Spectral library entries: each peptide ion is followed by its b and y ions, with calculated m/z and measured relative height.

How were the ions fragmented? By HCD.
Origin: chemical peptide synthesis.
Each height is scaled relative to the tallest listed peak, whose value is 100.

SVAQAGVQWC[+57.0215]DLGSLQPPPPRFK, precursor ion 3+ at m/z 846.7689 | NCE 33
147.113|5 "y1"
187.108|26 "b2"
258.145|8 "b3"
294.181|3 "y2"
371.224|10 "y6²⁺"
386.203|5 "b4"
419.750|19 "y7²⁺"
457.241|4 "b5"
547.335|5 "y4"
613.330|3 "b7"
644.388|15 "y5"
741.441|24 "y6"
806.419|4 "y14²⁺"
838.493|100 "y7"
899.459|5 "y15²⁺"
963.488|5 "y16²⁺"
966.552|12 "y8"
1041.533|10 "y18²⁺"
1077.052|10 "y19²⁺"
1079.636|4 "y9"
1176.599|5 "y21²⁺"
1223.690|8 "y11"
1451.801|3 "y13"
1797.911|3 "y15"

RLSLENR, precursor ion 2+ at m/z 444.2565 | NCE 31
175.119|52 "y1"
270.192|6 "b2"
289.162|100 "y2"
357.224|9 "b3"
418.204|4 "y3"
470.309|26 "b4"
531.289|6 "y4"
599.351|90 "b5"
618.321|33 "y5"
713.394|32 "b6"
731.405|55 "y6"

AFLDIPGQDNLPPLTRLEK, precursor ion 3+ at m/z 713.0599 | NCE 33
147.113|4 "y1"
219.113|38 "b2"
276.155|2 "y2"
332.197|8 "b3"
389.239|1 "y3"
428.766|2 "y7²⁺"
447.224|26 "b4"
477.293|10 "y8²⁺"
545.341|2 "y4"
560.308|3 "b5"
646.388|4 "y5"
648.370|1 "y11²⁺"
740.910|6 "y13²⁺"
759.472|1 "y6"
789.436|100 "y14²⁺"
845.978|13 "y15²⁺"
856.525|10 "y7"
903.491|8 "y16²⁺"
953.578|68 "y8"
960.033|8 "y17²⁺"
1066.662|4 "y9"
1180.705|6 "y10"
1295.732|4 "y11"
1480.812|2 "y13"
1577.865|2 "y14"

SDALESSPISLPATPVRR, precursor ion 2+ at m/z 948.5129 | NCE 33
175.119|23 "y1"
203.066|6 "b2"
274.103|33 "b3"
387.187|8 "b4"
498.801|3 "y9²⁺"
516.230|6 "b5"
527.341|6 "y4"
603.262|3 "b6"
603.870|21 "y11²⁺"
628.389|2 "y5"
647.385|8 "y12²⁺"
690.294|4 "b7"
690.902|30 "y13²⁺"
755.423|6 "y14²⁺"
796.479|17 "y7"
811.965|3 "y15²⁺"
847.483|100 "y16²⁺"
909.563|4 "y8"
996.595|3 "y9"
1206.732|9 "y11"
1380.796|2 "y13"
1509.838|2 "y14"
1721.907|6 "b17"

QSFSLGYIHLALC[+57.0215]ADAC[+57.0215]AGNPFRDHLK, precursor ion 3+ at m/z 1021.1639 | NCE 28
147.113|21 "y1"
216.098|21 "b2"
260.197|16 "y2"
363.166|20 "b3"
397.256|25 "y3"
450.198|12 "b4"
512.283|9 "y4"
542.288|8 "y9²⁺"
563.282|8 "b5"
693.341|47 "y12²⁺"
786.373|8 "y14²⁺"
866.388|15 "y15²⁺"
912.505|25 "y7"
922.930|18 "y16²⁺"
954.443|14 "b17²⁺"
958.449|43 "y17²⁺"
1014.991|37 "y18²⁺"
1083.520|86 "y19²⁺"
1140.062|47 "y20²⁺"
1154.607|13 "y10"
1217.631|9 "b11"
1221.594|21 "y21²⁺"
1250.105|100 "y22²⁺"
1306.647|24 "y23²⁺"
1333.118|8 "b24²⁺"
1350.163|26 "y24²⁺"
1423.697|14 "y25²⁺"

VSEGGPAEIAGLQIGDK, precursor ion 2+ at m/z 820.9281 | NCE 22
147.113|9 "y1"
187.108|10 "b2"
262.140|6 "y2"
316.150|5 "b3"
319.161|54 "y3"
373.172|10 "b4"
430.193|24 "b5"
432.245|30 "y4"
527.246|2 "b6"
560.304|39 "y5"
598.283|14 "b7"
606.335|44 "y12²⁺"
634.846|16 "y13²⁺"
663.357|30 "y14²⁺"
673.388|10 "y6"
727.326|36 "b8"
727.878|69 "y15²⁺"
730.409|77 "y7"
771.394|38 "y16²⁺"
801.446|100 "y8"
840.410|35 "b9"
911.447|26 "b10"
914.531|74 "y9"
968.468|5 "b11"
1043.573|29 "y10"
1081.552|14 "b12"
1114.610|6 "y11"
1209.611|12 "b13"
1211.663|53 "y12"
1268.684|16 "y13"
1322.695|17 "b14"
1325.706|24 "y14"
1379.717|2 "b15"
1454.749|4 "y15"
1494.743|4 "b16"
1541.781|1 "y16"

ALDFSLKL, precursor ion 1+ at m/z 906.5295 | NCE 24
260.197|40 "y2"
300.155|11 "b3"
373.281|22 "y3"
447.224|12 "b4"
460.313|29 "y4"
534.256|74 "b5"
607.381|55 "y5"
647.340|100 "b6"
722.408|26 "y6"
775.435|59 "b7"

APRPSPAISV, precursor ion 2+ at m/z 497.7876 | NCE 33
118.086|14 "y1"
169.097|1 "b2"
205.118|62 "y2"
303.672|4 "b6²⁺"
318.202|2 "y3"
325.198|9 "b3"
339.190|5 "b7²⁺"
395.732|2 "b8²⁺"
439.248|5 "b9²⁺"
486.292|1 "y5"
509.283|10 "b5"
606.336|3 "b6"
677.373|100 "b7"
790.457|55 "b8"
826.478|1 "y8"
877.489|9 "b9"

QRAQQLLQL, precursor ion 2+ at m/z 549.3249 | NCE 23
132.102|4 "y1"
260.160|45 "y2"
285.167|4 "b2"
306.664|6 "b5²⁺"
363.206|33 "b6²⁺"
373.245|10 "y3"
419.748|35 "b7²⁺"
483.778|41 "b8²⁺"
486.329|2 "y4"
612.321|16 "b5"
614.387|2 "y5"
725.405|52 "b6"
813.483|1 "y7"
838.489|100 "b7"
966.548|8 "b8"

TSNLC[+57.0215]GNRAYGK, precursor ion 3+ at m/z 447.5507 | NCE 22
147.113|4 "y1"
189.087|17 "b2"
204.134|3 "y2"
303.130|3 "b3"
383.204|11 "y7²⁺"
463.219|39 "y8²⁺"
519.761|30 "y9²⁺"
569.259|3 "b10²⁺"
576.783|100 "y10²⁺"
620.299|40 "y11²⁺"
765.400|6 "y7"

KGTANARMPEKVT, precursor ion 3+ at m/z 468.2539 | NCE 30
120.066|38 "y1"
186.124|4 "b2"
219.134|16 "y2"
287.166|2 "y5²⁺"
287.171|2 "b3"
347.229|3 "y3"
350.198|4 "b7²⁺"
415.719|4 "b8²⁺"
464.245|4 "b9²⁺"
523.277|2 "y9²⁺"
528.766|52 "b10²⁺"
543.289|2 "b6"
558.795|3 "y10²⁺"
573.324|6 "y5"
592.814|100 "b11²⁺"
609.319|5 "y11²⁺"
637.830|33 "y12²⁺"
642.348|22 "b12²⁺"
699.390|1 "b7"
830.430|2 "b8"
1056.526|17 "b10"

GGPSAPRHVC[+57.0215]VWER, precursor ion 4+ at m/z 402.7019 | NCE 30
115.050|24 "b2"
175.119|38 "y1"
212.103|1 "b3"
304.162|22 "y2"
312.167|4 "b7²⁺"
375.174|2 "y5²⁺"
413.545|8 "y9³⁺"
424.708|1 "y6²⁺"
437.224|2 "y10³⁺"
466.235|20 "y11³⁺"
490.241|57 "y3"
493.237|4 "y7²⁺"
498.586|22 "y12³⁺"
571.288|3 "y8²⁺"
589.309|20 "y4"
619.814|48 "y9²⁺"
623.326|2 "b7"
655.333|30 "y10²⁺"
698.849|100 "y11²⁺"
749.340|18 "y5"
848.408|2 "y6"
985.467|6 "y7"